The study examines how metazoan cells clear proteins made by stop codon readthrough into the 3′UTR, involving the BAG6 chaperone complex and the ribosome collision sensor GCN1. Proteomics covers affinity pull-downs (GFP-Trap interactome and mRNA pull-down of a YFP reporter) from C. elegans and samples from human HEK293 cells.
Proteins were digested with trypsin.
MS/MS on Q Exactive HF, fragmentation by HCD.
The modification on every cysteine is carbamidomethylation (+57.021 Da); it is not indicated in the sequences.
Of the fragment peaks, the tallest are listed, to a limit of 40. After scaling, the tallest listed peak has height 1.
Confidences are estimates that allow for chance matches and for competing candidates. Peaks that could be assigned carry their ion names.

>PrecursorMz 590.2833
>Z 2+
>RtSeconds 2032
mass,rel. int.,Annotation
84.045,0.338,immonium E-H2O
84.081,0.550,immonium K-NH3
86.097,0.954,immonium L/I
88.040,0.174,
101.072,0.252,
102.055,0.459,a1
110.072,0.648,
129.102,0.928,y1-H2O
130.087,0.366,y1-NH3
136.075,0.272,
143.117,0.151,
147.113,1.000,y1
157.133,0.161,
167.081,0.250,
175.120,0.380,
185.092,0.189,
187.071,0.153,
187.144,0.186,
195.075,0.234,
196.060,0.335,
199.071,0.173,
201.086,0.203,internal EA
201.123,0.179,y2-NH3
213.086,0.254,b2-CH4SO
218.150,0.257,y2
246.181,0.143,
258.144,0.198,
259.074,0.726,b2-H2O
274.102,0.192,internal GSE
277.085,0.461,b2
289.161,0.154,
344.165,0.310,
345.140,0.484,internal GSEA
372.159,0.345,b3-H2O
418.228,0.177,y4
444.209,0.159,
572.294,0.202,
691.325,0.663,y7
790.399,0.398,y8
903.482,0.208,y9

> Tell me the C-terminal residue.
The residue is lysine (K).

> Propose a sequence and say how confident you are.
EM[Oxidation]IVGSEAEAK (99%)

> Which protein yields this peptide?
Mannosyl-oligosaccharide glucosidase (mogs-1, Q19426, Caenorhabditis elegans), residues 436 to 446.